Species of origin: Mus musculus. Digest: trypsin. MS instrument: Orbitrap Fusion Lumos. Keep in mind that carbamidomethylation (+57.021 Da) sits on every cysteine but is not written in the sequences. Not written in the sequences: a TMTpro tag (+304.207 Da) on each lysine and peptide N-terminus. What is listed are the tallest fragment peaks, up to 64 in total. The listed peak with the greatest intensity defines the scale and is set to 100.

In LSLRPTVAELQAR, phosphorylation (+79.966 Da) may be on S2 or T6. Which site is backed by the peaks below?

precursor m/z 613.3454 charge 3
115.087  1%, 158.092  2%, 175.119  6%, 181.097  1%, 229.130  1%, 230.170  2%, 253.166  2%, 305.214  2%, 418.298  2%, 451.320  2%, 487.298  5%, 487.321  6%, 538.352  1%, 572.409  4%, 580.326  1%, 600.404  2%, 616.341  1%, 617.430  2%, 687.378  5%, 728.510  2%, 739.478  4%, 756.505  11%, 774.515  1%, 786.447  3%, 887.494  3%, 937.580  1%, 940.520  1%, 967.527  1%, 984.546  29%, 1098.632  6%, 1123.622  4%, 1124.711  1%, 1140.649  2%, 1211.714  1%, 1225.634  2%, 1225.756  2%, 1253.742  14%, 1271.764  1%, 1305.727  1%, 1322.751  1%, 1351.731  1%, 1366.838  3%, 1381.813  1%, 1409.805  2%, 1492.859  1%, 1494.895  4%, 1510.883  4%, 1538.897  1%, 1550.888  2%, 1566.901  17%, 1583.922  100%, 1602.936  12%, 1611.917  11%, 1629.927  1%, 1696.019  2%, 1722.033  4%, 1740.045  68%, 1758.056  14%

The peptide is LS(ph)LRPTVAELQAR, with the modification on S2. A modification at S2 accounts for y8 at 887.494, y9 at 984.546 and y10 at 1140.649, whereas one at T6 does not.

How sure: very strong
Matched peaks: 175.119 y1, 487.298 y4, 616.341 y5, 687.378 y6, 786.447 y7, 887.494 y8, 984.546 y9, 1140.649 y10, 1253.742 y11, 418.298 b1, 1351.731 b9, 158.092 y1-17, 229.130 y2-17, 967.527 y9-17, 1123.622 y10-17, 1322.751 y12-98, 487.321 b2-98, 600.404 b3-98, 756.505 b4-98, 1124.711 b8-98, 1366.838 b10-98, 1494.895 b11-98, 305.214 cleaved tag